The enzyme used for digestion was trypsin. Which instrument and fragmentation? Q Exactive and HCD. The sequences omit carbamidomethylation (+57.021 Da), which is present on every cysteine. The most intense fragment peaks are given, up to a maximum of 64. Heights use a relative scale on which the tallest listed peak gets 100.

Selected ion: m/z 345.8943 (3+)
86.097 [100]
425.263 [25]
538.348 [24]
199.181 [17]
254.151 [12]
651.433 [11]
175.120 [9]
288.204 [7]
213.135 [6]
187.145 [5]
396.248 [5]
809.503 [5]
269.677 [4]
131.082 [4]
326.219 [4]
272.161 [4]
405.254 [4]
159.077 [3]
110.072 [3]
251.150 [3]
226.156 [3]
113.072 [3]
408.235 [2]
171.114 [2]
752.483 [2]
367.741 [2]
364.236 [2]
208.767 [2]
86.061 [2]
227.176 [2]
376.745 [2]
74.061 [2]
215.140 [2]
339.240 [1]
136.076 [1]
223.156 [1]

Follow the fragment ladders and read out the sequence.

Precursor at m/z 345.8943 and 3+, hence neutral mass 1034.661 Da.

y series | from C-terminus | start H2O + H+ (19.018):
y1 175.120: +156.102 = R
y2 288.204: +113.084 = L/I
y3 425.263: +137.059 = H
y4 538.348: +113.085 = L/I
y5 651.433: +113.085 = L/I
y6 752.483: +101.050 = T
y7 809.503: +57.020 = G
From the final y ion to the full peptide (MH+): 226.17 = tentatively L/I + L/I

The steps fix [226.17 Da]GTLLHLR, where a mass stands for residues that they leave open. Read L as L or I.

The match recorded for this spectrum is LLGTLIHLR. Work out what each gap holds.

LL weighs 226.168, for the gap of 226.17.
The whole peptide comes to 1034.660 Da, against 1034.661 measured.

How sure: 99%
Fragment matches:
y(1): 175.12
y(2): 288.20
y(3): 425.26
y(3)^2: 213.14
y(4): 538.35
y(4)^2: 269.68
y(5): 651.43
y(5)^2: 326.22
y(6): 752.48
y(6)^2: 376.75
y(7): 809.50
y(7)^2: 405.25
b(2): 227.18
y(3)-NH3: 408.24
y(6)-H2O^2: 367.74
y(7)-H2O^2: 396.25
a(2): 199.18
internal GT-CO: 131.08
internal GT: 159.08
internal LG: 171.11
internal TL-CO: 187.15
internal TL: 215.14
internal IH-CO: 223.16
internal IH: 251.15
internal LGT-H2O: 254.15
internal LGT: 272.16
internal LIH: 364.24
immonium T: 74.06
immonium L/I: 86.10
immonium H: 110.07